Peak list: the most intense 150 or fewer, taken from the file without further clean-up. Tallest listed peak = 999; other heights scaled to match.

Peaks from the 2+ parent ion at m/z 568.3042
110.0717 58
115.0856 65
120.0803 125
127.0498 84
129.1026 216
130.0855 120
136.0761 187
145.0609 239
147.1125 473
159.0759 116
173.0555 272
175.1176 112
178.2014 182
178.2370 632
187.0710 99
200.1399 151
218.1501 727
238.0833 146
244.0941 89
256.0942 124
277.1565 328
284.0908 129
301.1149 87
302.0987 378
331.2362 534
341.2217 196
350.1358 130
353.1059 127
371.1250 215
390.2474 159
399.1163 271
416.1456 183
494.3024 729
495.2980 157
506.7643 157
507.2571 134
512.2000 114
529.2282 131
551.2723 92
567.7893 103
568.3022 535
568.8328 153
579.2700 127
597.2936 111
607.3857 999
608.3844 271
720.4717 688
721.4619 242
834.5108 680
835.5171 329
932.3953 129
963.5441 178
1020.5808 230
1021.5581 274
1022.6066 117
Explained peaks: 147.1125 y1; 218.1501 y2; 331.2362 y3; 494.3024 y4; 607.3857 y5; 720.4717 y6; 834.5108 y7; 963.5441 y8; 1020.5808 y9; 173.0555 b2; 302.0987 b3; 416.1456 b4; 529.2282 b5; 129.1026 y1-18; 130.0855 y1-17; 200.1399 y2-18; 284.0908 b3-18; 399.1163 b4-17; 512.2000 b5-17; 145.0609 a2; 568.3022 prec(2+); 159.0759 int(GE-28); 187.0710 int(GE); 244.0941 int(EN); 277.1565 int(LY); 301.1149 int(GEN); 341.2217 int(NLL); 136.0761 imm Y; 608.3844 y5+i; 835.5171 y7+i
Peptide candidates: {"N(+0.98)GENLLYLAK": "95%"}
Modified residues: deamidation on N1 | Molecular formula: C51H82N12O17 | Error: +1.5 ppm | Bond coverage: 9 of 9 | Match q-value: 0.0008 | Order taken from the database: none

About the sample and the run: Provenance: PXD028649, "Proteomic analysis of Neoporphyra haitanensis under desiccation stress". The biological material was derived from Pyropia haitanensis. Sample details: material: thalli; treatment: hydrated (control). Cleavage enzyme: trypsin. The mass spectrometer used was Orbitrap Fusion Lumos, with HCD as the fragmentation method.